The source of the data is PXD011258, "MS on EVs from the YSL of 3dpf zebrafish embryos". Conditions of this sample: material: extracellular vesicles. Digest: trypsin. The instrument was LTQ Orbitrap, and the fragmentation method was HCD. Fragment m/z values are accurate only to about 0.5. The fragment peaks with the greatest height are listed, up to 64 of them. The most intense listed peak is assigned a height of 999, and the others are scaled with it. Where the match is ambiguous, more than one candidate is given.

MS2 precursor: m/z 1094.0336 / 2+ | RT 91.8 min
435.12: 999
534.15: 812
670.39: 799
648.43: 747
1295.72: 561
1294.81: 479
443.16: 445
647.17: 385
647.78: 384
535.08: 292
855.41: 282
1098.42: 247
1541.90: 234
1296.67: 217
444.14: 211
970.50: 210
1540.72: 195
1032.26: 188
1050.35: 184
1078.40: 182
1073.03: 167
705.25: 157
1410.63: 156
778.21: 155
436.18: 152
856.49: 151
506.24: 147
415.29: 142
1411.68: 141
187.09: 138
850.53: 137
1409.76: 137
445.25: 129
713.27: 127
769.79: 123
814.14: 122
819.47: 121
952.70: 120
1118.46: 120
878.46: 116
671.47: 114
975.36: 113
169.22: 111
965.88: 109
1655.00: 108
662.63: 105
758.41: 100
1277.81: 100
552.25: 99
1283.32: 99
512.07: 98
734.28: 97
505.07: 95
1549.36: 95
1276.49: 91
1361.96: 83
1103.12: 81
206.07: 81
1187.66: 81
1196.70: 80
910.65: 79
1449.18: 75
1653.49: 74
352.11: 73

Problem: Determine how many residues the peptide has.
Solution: 20 residues.

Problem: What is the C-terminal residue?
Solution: Lysine (K)

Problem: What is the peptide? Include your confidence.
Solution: [-17.0265]-QYC[+57.0215]VIMDPVGADGKPQLGQK
ID confidence: high, 99%

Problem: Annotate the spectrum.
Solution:
y(6)	670.39
y(8)	855.41
y(9)	970.50
y(11)	1098.42
y(13)	1294.81
y(13)²⁺	647.78
y(14)	1409.76
y(14)²⁺	705.25
y(15)	1540.72
b(3)	435.12
b(4)	534.15
b(5)	647.17
b(6)	778.21
a(4)	506.24
a(10)	1118.46
b(3)+i	436.18
b(4)+i	535.08
y(6)+i	671.47
y(8)+i	856.49

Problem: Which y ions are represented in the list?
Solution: y6, y8, y9, y11, y13, y14 and y15.